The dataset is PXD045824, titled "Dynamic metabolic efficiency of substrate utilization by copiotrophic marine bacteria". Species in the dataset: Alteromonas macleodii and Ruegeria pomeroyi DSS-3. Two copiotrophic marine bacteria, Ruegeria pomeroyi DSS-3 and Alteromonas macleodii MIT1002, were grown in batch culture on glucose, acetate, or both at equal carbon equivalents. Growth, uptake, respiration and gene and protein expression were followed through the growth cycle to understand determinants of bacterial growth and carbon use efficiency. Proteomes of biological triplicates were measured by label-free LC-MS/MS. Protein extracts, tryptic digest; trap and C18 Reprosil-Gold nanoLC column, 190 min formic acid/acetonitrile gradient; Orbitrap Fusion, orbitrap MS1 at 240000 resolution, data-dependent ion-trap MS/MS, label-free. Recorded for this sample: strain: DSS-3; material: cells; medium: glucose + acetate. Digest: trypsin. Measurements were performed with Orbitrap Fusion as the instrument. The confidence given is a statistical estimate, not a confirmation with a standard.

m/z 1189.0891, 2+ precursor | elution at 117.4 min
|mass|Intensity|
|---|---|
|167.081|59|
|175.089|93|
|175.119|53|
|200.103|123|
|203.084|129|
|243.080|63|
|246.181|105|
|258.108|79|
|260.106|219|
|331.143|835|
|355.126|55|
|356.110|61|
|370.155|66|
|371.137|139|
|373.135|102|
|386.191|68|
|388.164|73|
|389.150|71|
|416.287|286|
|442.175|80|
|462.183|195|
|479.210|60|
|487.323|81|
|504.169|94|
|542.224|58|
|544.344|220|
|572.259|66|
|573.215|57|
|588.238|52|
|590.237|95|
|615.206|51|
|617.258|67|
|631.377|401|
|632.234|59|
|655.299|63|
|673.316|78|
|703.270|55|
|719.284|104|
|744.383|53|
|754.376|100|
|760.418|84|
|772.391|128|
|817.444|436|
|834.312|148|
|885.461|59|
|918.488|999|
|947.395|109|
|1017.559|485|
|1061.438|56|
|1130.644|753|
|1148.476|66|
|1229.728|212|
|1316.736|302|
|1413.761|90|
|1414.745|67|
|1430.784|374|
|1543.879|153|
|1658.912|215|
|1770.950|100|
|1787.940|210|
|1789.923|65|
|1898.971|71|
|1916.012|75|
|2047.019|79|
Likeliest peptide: MAQMQEDLNSVLVTGESGAGLVK - secure
Modified residues: none | Chemical formula: C99H169N27O36S2 | Backbone bonds with an ion: 19 of 22 | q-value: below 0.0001 | Protein: Nucleoid-associated protein SPO3570 (SPO3570, Q5LMJ3) | Protein positions: 25-47 | Precursor neutral mass: 2376.164 Da
Fragment annotation:
a2 175.089
internal AQ 200.103
b2 203.084
y2 246.181
internal QE 258.108
internal QM 260.106
b3 331.143
internal QED-H2O 355.126
internal MQE-H2O 371.137
internal QED 373.135
internal QMQ 388.164
internal MQE 389.150
y4 416.287
b4 462.183
y5 487.323
y6 544.344
b5-NH3 573.215
b5 590.237
y7 631.377
b6 719.284
y8 760.418
y9 817.444
b7 834.312
y18-H2O++ 885.461
y10 918.488
b8 947.395
y11 1017.559
b9 1061.438
y12 1130.644
b10 1148.476
y14 1316.736
y15-NH3 1413.761
y15 1430.784
y16 1543.879
y18 1787.940
y19-NH3 1898.971
y19 1916.012
y20 2047.019